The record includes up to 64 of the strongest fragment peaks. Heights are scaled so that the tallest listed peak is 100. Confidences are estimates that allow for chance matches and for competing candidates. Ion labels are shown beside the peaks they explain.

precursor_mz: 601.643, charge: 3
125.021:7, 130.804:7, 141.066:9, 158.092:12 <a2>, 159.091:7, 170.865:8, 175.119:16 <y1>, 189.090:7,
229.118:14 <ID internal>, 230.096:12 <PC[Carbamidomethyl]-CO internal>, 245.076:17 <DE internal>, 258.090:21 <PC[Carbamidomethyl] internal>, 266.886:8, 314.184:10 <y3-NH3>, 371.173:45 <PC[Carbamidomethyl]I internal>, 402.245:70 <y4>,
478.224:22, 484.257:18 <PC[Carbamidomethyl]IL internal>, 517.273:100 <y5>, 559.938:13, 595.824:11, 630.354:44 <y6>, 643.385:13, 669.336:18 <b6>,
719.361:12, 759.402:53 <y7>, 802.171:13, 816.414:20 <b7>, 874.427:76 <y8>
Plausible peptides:
  NAPC[Carbamidomethyl]ILFIDEIDAVGR	99%
Bonds covered: 8 of 15; Protein: Mitochondrial inner membrane m-AAA protease component AFG3L2 (Afg3l2, Q8JZQ2); Organism: Mus musculus

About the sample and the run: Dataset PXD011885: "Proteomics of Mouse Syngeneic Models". Species sampled: Mus musculus. Experimental condition: strain: LLCsr; tumor type: lung cancer; extract: membrane-enriched fraction. The digesting enzyme was trypsin. Mass spectrometer: Q Exactive. Fragmentation method: HCD.